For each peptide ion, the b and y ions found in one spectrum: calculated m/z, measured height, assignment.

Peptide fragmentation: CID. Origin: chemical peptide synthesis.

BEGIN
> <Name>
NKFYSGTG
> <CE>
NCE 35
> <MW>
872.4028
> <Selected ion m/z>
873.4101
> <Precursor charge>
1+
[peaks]
> 321.140[3] [y4]
> 390.214[43] [b3]
> 484.204[8] [y5]
> 553.277[96] [b4]
> 631.272[37] [y6]
> 640.309[51] [b5]
> 697.330[48] [b6]
> 759.367[20] [y7]
> 798.378[100] [b7]
END

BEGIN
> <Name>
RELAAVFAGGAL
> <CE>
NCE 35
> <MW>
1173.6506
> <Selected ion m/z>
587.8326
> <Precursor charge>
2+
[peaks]
> 203.139[2] [y2]
> 260.160[1] [y3]
> 317.182[4] [y4]
> 388.219[8] [y5]
> 394.227[2] [b7 2+]
> 399.235[1] [b3]
> 429.745[6] [b8 2+]
> 458.256[10] [b9 2+]
> 470.272[3] [b4]
> 486.767[76] [b10 2+]
> 522.285[100] [b11 2+]
> 535.287[24] [y6]
> 541.309[7] [b5]
> 634.356[6] [y7]
> 640.378[34] [b6]
> 705.393[2] [y8]
> 787.446[17] [b7]
> 858.483[15] [b8]
> 915.505[5] [b9]
> 972.526[11] [b10]
> 1043.563[5] [b11]
END

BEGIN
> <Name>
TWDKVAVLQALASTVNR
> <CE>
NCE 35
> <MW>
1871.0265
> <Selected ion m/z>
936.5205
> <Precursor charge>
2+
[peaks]
> 388.230[6] [y3]
> 403.161[8] [b3]
> 489.278[17] [y4]
> 531.256[8] [b4]
> 576.310[46] [y5]
> 586.343[4] [y11 2+]
> 613.351[6] [b11 2+]
> 630.325[38] [b5]
> 647.347[52] [y6]
> 648.869[6] [b12 2+]
> 692.385[4] [b13 2+]
> 701.362[27] [b6]
> 735.444[23] [y14 2+]
> 760.431[38] [y7]
> 792.443[8] [b15 2+]
> 792.957[17] [y15 2+]
> 800.430[60] [b7]
> 831.468[50] [y8]
> 849.465[4] [b16 2+]
> 885.997[4] [y16 2+]
> 913.514[38] [b8]
> 959.527[60] [y9]
> 1041.573[17] [b9]
> 1072.611[100] [y10]
> 1112.610[23] [b10]
> 1171.679[46] [y11]
> 1225.694[35] [b11]
> 1242.716[96] [y12]
> 1296.731[35] [b12]
> 1341.785[40] [y13]
> 1383.763[19] [b13]
> 1469.880[2] [y14]
> 1584.907[6] [y15]
> 1697.922[2] [b16]
END

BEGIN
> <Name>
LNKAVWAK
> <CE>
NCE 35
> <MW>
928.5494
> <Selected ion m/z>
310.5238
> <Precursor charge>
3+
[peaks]
> 147.113[2] [y1]
> 202.618[8] [y3 2+]
> 214.137[1] [b4 2+]
> 218.150[6] [y2]
> 228.134[3] [b2]
> 252.152[2] [y4 2+]
> 263.671[9] [b5 2+]
> 351.719[10] [y6 2+]
> 356.229[4] [b3]
> 392.229[2] [b7 2+]
> 404.229[29] [y3]
> 408.740[100] [y7 2+]
> 427.266[4] [b4]
> 503.298[4] [y4]
> 526.335[4] [b5]
> 574.335[2] [y5]
END

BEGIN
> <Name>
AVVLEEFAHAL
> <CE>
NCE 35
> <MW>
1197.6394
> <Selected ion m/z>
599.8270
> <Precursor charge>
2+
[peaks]
> 203.139[10] [y2]
> 270.181[35] [b3]
> 340.198[48] [y3]
> 383.265[19] [b4]
> 411.235[29] [y4]
> 465.240[3] [y8 2+]
> 498.761[71] [b9 2+]
> 512.308[29] [b5]
> 514.774[74] [y9 2+]
> 534.280[39] [b10 2+]
> 558.303[55] [y5]
> 564.308[6] [y10 2+]
> 641.350[35] [b6]
> 687.346[61] [y6]
> 788.419[29] [b7]
> 816.389[100] [y7]
> 859.456[52] [b8]
> 929.473[81] [y8]
> 996.515[45] [b9]
> 1028.541[58] [y9]
> 1067.552[45] [b10]
END

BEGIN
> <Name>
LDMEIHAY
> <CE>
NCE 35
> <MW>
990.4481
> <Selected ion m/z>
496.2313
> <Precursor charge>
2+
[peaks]
> 182.081[24] [y1]
> 229.118[36] [b2]
> 253.118[6] [y2]
> 316.656[18] [y5 2+]
> 360.159[3] [b3]
> 370.176[3] [b6 2+]
> 382.176[18] [y6 2+]
> 390.177[21] [y3]
> 405.694[18] [b7 2+]
> 439.689[24] [y7 2+]
> 489.201[9] [b4]
> 503.261[18] [y4]
> 602.285[6] [b5]
> 632.304[21] [y5]
> 739.344[6] [b6]
> 763.344[100] [y6]
> 810.381[15] [b7]
> 878.371[18] [y7]
END

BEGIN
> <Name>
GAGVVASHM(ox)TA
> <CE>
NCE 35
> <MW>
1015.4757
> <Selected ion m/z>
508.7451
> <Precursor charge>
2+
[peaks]
> 186.087[4] [b3]
> 285.156[24] [b4]
> 338.138[3] [y3]
> 366.671[1] [y7 2+]
> 384.224[25] [b5]
> 413.697[3] [b9 2+]
> 416.205[3] [y8 2+]
> 444.716[6] [y9 2+]
> 455.261[86] [b6]
> 464.221[100] [b10 2+]
> 475.197[5] [y4]
> 480.234[3] [y10 2+]
> 542.293[3] [b7]
> 562.229[22] [y5]
> 633.266[46] [y6]
> 679.352[3] [b8]
> 732.334[51] [y7]
> 826.388[5] [b9]
> 831.403[1] [y8]
> 888.424[1] [y9]
END

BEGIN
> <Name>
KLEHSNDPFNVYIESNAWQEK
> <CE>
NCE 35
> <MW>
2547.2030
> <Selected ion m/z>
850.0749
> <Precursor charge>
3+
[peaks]
> 276.155[4] [y2]
> 295.650[1] [y4 2+]
> 298.164[1] [b5 2+]
> 331.169[1] [y5 2+]
> 355.185[2] [b6 2+]
> 371.229[4] [b3]
> 388.190[3] [y6 2+]
> 404.214[9] [y3]
> 412.698[1] [b7 2+]
> 431.706[2] [y7 2+]
> 461.225[3] [b8 2+]
> 496.228[4] [y8 2+]
> 508.288[4] [b4]
> 534.759[5] [b9 2+]
> 552.770[3] [y9 2+]
> 590.293[30] [y4]
> 591.781[25] [b10 2+]
> 595.320[4] [b5]
> 634.301[5] [y10 2+]
> 641.315[90] [b11 2+]
> 661.330[18] [y5]
> 683.836[4] [y11 2+]
> 709.363[9] [b6]
> 722.846[81] [b12 2+]
> 740.857[10] [y12 2+]
> 775.373[27] [y6]
> 779.388[100] [b13 2+]
> 814.391[35] [y13 2+]
> 824.390[31] [b7]
> 843.910[2] [b14 2+]
> 862.405[39] [y7]
> 887.426[31] [b15 2+]
> 920.431[5] [y15 2+]
> 921.442[5] [b8]
> 944.447[29] [b16 2+]
> 977.453[6] [y16 2+]
> 979.966[79] [b17 2+]
> 991.448[63] [y8]
> 1020.969[5] [y17 2+]
> 1068.511[12] [b9]
> 1073.005[42] [b18 2+]
> 1089.498[21] [y18 2+]
> 1104.532[41] [y9]
> 1137.035[26] [b19 2+]
> 1154.019[14] [y19 2+]
> 1182.554[6] [b10]
> 1201.556[40] [b20 2+]
> 1210.561[8] [y20 2+]
> 1267.595[36] [y10]
> 1281.622[9] [b11]
> 1366.664[4] [y11]
> 1444.686[3] [b12]
> 1480.707[2] [y12]
> 1557.770[2] [b13]
END

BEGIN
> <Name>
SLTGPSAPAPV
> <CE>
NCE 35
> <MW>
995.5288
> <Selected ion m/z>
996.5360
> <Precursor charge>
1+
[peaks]
> 359.193[1] [b4]
> 383.229[41] [y4]
> 454.266[12] [y5]
> 456.245[2] [b5]
> 543.277[5] [b6]
> 614.314[66] [b7]
> 638.351[31] [y7]
> 695.372[49] [y8]
> 711.367[5] [b8]
> 782.404[100] [b9]
> 796.420[44] [y9]
> 879.457[5] [b10]
END

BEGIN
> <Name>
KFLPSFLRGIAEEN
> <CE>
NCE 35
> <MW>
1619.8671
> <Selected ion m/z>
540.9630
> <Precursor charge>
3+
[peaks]
> 243.657[3] [b4 2+]
> 262.103[3] [y2]
> 391.146[4] [y3]
> 462.183[7] [y4]
> 495.300[6] [b8 2+]
> 523.811[1] [b9 2+]
> 580.353[22] [b10 2+]
> 615.872[15] [b11 2+]
> 616.817[14] [y11 2+]
> 632.289[2] [y6]
> 680.393[23] [b12 2+]
> 744.914[100] [b13 2+]
> 746.893[2] [y13 2+]
END

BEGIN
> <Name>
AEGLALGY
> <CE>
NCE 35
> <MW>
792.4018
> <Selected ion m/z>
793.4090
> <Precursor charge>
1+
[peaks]
> 239.103[3] [y2]
> 258.108[3] [b3]
> 352.187[3] [y3]
> 371.193[7] [b4]
> 423.224[11] [y4]
> 442.230[29] [b5]
> 536.308[3] [y5]
> 555.314[100] [b6]
> 593.329[12] [y6]
> 612.335[71] [b7]
END

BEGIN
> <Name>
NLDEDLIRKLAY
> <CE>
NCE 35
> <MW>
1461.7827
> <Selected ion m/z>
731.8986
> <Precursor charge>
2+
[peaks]
> 228.134[9] [b2]
> 253.118[3] [y2]
> 343.161[7] [b3]
> 366.202[2] [y3]
> 438.787[7] [y7 2+]
> 472.204[5] [b4]
> 485.254[1] [b8 2+]
> 494.297[11] [y4]
> 496.300[5] [y8 2+]
> 549.301[8] [b9 2+]
> 560.822[49] [y9 2+]
> 587.231[14] [b5]
> 605.843[100] [b10 2+]
> 618.335[25] [y10 2+]
> 641.362[49] [b11 2+]
> 650.398[65] [y5]
> 674.877[12] [y11 2+]
> 700.315[11] [b6]
> 763.482[26] [y6]
> 813.399[9] [b7]
> 876.567[44] [y7]
> 969.500[30] [b8]
> 991.594[29] [y8]
> 1097.595[28] [b9]
> 1120.636[23] [y9]
> 1210.679[4] [b10]
> 1235.663[36] [y10]
END